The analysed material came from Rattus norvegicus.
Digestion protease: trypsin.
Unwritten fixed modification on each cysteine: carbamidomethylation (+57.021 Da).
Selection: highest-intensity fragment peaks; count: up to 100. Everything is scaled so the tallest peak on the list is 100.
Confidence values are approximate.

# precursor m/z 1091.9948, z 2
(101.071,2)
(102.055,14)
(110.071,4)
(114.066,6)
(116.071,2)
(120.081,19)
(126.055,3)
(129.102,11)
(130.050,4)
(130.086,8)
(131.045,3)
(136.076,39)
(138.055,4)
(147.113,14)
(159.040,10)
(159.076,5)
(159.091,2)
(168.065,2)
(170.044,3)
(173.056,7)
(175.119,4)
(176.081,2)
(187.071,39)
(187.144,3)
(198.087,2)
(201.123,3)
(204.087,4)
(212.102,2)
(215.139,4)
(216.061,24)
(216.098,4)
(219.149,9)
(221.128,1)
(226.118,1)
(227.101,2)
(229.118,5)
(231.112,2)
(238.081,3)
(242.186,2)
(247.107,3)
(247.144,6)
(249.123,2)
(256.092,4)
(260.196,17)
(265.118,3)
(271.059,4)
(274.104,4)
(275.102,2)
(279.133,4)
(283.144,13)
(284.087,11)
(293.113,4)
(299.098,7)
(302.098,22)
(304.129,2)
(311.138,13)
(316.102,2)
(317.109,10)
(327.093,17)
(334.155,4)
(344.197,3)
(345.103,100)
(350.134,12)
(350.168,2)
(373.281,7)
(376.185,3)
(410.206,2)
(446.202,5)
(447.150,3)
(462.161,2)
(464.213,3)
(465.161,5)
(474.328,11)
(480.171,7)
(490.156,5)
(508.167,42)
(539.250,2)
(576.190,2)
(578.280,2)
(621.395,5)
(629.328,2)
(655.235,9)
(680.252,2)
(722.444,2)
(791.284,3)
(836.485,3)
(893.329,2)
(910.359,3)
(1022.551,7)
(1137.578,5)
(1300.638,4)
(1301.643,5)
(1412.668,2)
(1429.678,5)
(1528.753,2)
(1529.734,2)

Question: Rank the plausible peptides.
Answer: (carb)-DGEYFVEYDGENTFTILK
Probability: 85%
Next best: none

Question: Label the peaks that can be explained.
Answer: 102.055 = imm E, 120.081 = imm F, 129.102 = y1-H2O, 130.086 = y1-NH3, 131.045 = a1, 136.076 = imm Y, 147.113 = y1, 159.040 = b1, 159.076 = internal GE-CO, 173.056 = internal DG, 187.071 = internal GE, 187.144 = internal TI-CO, 198.087 = internal NT-H2O, 201.123 = internal VE-CO, 215.139 = internal TI, 216.061 = b2, 216.098 = internal NT, 219.149 = internal FV-CO, 221.128 = internal TF-CO, 229.118 = internal VE, 231.112 = internal TF-H2O, 242.186 = y2-H2O, 247.144 = internal FV, 249.123 = internal TF, 260.196 = y2, 265.118 = internal EY-CO, 275.102 = internal EY-H2O, 283.144 = internal YF-CO, 284.087 = internal DGE-H2O, 293.113 = internal EY, 302.098 = internal DGE, 311.138 = internal YF, 317.109 = a3, 327.093 = b3-H2O, 345.103 = b3, 350.134 = internal GEY, 350.168 = internal TFT, 373.281 = y3, 376.185 = internal FVE, 410.206 = internal YFV, 464.213 = internal NTFT, 465.161 = internal EYDG, 474.328 = y4, 480.171 = a4, 490.156 = b4-H2O, 508.167 = b4, 539.250 = internal EYFV, 621.395 = y5, 655.235 = b5, 722.444 = y6, 836.485 = y7, 1022.551 = y9, 1137.578 = y10, 1300.638 = y11, 1301.643 = y11 isotope, 1412.668 = y12-NH3, 1429.678 = y12, 1528.753 = y13

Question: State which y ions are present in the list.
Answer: y1, y2, y3, y4, y5, y6, y7, y9, y10, y11, y12 and y13.

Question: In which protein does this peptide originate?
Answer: Alpha-2u globulin (Obp3, Q63213), residues 96 to 113; number of other genes with the same peptide: 2.